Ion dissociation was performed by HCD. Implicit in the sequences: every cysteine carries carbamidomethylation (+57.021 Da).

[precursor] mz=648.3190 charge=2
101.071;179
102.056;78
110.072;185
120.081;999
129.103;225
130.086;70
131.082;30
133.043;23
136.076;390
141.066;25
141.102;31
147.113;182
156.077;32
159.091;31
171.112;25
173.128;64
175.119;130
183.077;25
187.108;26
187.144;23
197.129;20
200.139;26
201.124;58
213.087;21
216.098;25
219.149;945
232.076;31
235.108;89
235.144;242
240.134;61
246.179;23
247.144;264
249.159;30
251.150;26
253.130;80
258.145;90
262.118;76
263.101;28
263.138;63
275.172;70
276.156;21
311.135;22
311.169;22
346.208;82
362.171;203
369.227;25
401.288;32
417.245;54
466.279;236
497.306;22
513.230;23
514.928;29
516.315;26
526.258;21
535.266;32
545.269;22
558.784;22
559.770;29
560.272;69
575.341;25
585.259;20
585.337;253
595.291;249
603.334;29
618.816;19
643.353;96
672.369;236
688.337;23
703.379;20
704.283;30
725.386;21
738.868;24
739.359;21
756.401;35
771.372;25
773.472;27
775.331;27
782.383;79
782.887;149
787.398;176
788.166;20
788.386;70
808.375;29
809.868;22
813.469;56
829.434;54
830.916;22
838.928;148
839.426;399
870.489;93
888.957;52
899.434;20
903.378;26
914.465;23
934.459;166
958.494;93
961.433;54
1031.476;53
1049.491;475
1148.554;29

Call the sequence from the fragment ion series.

Precursor neutral mass is 1294.623 Da (m/z 648.3190, charge state 2+).

y ladder, starting at 19.018 for water plus a proton, read from the C-terminus:
y1 147.113: +128.095 = K
y2 275.172: +128.059 = Q
y3 346.208: +71.036 = A
y4 417.245: +71.037 = A
y6 585.337: +168.092 = a gap, perhaps A + P
y7 672.369: +87.032 = S
y8 787.398: +115.029 = D
y9 934.459: +147.061 = F
y10 1049.491: +115.032 = D
y11 1148.554: +99.063 = V
Intact peptide (MH+) less the final y ion: 147.08 = F

b fragments, read from the N-terminus, starting with one proton (1.007):
b2 247.144: +246.137 = a gap, perhaps F + V
b3 362.171: +115.027 = D

Partial sequence: FVDFDS[168.092]AAQK.

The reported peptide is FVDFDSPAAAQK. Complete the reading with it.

PA weighs 168.090, for the gap of 168.092.
The peptide's calculated mass is 1294.619 Da.

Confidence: 99%
Ion assignments: 147.113 = y1, 275.172 = y2, 346.208 = y3, 417.245 = y4, 585.337 = y6, 672.369 = y7, 787.398 = y8, 934.459 = y9, 1049.491 = y10, 1148.554 = y11, 247.144 = b2, 362.171 = b3, 129.103 = y1-H2O, 130.086 = y1-NH3, 258.145 = y2-NH3, 1031.476 = y10-H2O, 219.149 = a2, 235.108 = DF-CO internal, 240.134 = PAA internal, 263.101 = DF internal, 311.169 = PAAA internal, 101.071 = imm Q, 120.081 = imm F